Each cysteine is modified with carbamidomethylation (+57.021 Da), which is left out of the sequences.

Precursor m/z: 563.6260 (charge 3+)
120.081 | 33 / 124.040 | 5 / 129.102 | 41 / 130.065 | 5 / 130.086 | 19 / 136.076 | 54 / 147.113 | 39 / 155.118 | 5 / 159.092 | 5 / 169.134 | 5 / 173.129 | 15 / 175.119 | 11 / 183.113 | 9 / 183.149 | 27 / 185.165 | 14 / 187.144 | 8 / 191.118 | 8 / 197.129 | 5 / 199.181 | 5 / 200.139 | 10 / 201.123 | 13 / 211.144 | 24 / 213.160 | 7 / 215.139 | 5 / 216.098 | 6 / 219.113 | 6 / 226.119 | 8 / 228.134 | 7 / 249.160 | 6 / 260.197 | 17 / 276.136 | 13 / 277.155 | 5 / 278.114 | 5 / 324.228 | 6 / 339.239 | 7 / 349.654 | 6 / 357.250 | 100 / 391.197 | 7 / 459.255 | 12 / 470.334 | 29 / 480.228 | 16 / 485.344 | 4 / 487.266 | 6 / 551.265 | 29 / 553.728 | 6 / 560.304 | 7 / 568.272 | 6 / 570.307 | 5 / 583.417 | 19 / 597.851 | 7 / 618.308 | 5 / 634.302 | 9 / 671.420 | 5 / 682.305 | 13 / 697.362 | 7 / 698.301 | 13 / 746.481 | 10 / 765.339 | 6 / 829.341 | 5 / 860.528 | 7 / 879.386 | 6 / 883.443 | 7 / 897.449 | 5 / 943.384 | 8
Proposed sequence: KGM[Oxidation]FAM[Oxidation]MNYLLPLK
Certainty: moderate, 80%
Next best: KGM[Oxidation]FAMM[Oxidation]NYLLPLK (very weak, 20%)
Protein: Phosphoenolpyruvate carboxykinase (ATP) (pckA, B6EGP7)
Residues: 213-226
Species: Aliivibrio salmonicida
Precursor neutral mass: 1687.856 Da
Annotated peaks (best match):
120.081,Imm-F
129.102,y1-H2O
130.086,y1-NH3
136.076,Imm-Y
147.113,y1
183.149,internal-LP-CO
191.118,internal-FA-CO
211.144,internal-LP
219.113,internal-FA
249.160,internal-YL-CO
260.197,y2
276.136,b5(2+)
277.155,internal-YL
278.114,internal-NY
324.228,internal-LLP
339.239,y3-H2O
349.654,b6(2+)
357.250,y3
391.197,internal-NYL
470.334,y4
480.228,b4
487.266,b5-CH4SO
551.265,b5
553.728,b9(2+)
583.417,y5
634.302,b6-CH4SO
698.301,b6
746.481,y6
765.339,b7-CH4SO
829.341,b7
860.528,y7
879.386,b8-CH4SO
943.384,b8

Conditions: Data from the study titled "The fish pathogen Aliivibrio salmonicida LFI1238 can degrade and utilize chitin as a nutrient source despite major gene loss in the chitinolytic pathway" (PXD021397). This sample is of Aliivibrio salmonicida LFI1238 origin. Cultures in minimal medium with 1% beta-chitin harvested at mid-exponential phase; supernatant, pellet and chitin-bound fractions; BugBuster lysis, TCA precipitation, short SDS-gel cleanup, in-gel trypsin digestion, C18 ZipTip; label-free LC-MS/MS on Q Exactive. The sample: strain: LFI1238; medium: minimal medium with 1% beta-chitin as sole carbon source; time: mid-exponential phase. The peptides result from digestion with trypsin. Fragmentation: HCD; instrument: Q Exactive.